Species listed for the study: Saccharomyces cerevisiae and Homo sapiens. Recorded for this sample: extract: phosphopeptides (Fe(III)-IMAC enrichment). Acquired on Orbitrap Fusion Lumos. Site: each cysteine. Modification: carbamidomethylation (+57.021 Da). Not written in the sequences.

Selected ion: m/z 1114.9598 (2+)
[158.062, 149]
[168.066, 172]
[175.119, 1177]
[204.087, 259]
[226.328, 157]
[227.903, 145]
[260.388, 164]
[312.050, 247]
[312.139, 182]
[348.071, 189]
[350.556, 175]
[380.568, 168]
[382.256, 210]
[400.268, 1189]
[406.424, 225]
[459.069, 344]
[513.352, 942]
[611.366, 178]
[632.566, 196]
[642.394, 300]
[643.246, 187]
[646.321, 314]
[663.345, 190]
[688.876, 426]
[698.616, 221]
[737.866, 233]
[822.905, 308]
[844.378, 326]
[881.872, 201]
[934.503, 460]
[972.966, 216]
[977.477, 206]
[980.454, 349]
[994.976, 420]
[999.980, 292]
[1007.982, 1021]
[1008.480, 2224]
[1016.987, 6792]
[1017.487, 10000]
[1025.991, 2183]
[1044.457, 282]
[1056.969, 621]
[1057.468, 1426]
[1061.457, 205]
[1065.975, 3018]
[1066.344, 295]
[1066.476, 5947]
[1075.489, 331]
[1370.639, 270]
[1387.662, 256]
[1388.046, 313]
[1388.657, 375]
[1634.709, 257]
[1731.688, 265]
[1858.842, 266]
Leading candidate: not identified
Measured neutral mass: 2227.905 Da